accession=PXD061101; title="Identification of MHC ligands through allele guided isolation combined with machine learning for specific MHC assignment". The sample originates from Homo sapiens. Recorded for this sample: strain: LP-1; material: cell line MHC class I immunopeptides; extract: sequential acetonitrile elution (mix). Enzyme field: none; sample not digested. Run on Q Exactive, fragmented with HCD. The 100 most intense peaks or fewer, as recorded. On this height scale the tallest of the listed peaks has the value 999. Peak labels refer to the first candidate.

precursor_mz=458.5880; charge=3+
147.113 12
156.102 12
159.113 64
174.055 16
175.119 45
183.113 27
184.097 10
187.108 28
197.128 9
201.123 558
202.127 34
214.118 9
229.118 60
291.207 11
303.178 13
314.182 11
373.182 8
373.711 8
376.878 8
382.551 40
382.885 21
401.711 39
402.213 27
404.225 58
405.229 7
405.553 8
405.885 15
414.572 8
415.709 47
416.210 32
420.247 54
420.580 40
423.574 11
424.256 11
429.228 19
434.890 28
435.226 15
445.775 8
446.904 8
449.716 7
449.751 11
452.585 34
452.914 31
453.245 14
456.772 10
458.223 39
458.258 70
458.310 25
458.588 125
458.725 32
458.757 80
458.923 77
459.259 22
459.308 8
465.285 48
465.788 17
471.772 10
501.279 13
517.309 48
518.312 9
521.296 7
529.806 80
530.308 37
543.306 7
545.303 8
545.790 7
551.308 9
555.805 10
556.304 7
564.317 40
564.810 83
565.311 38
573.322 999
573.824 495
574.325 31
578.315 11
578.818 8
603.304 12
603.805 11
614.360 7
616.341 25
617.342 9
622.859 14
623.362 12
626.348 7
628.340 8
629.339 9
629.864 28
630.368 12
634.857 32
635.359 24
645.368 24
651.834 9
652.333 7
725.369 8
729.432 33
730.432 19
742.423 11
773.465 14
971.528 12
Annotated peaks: y(1) 175.119, a(2) 201.123, a(2) iso1 202.127, b(2) 229.118, y(2) 303.178, y(5)-H2O 2+ 314.182, internal-SER 373.182, y(9) 3+ 382.551, y(9) 3+ iso1 382.885, y(3) 404.225, y(3) iso1 405.229, y(10) 3+ 420.247, y(10) 3+ iso1 420.580, b(7) 2+ 429.228, precursor-H2O 3+ 452.585, precursor-NH3 3+ 452.914, precursor-NH3 3+ iso1 453.245, y(7)-NH3 2+ 456.772, precursor 3+ 458.588, precursor 3+ iso1 458.923, precursor 3+ iso2 459.259, y(7) 2+ 465.285, y(7) 2+ iso1 465.788, internal-SERK 501.279, y(4) 517.309, y(4) iso1 518.312, y(8)-NH3 2+ 521.296, y(8) 2+ 529.806, y(8) 2+ iso1 530.308, y(9)-H2O 2+ 564.317, y(9)-NH3 2+ 564.810, y(9)-NH3 2+ iso1 565.311, y(9) 2+ 573.322, y(9) 2+ iso1 573.824, y(9) 2+ iso2 574.325, y(5)-NH3 628.340, y(10) 2+ 629.864, y(10) 2+ iso1 630.368, y(5) 645.368, y(6) 773.465
First choice: DLSERKQITQR
Estimated confidence: 99%
Precursor mass error: -0.1 ppm
Backbone bonds with an ion: 10 of 10
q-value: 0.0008
Organism: Homo sapiens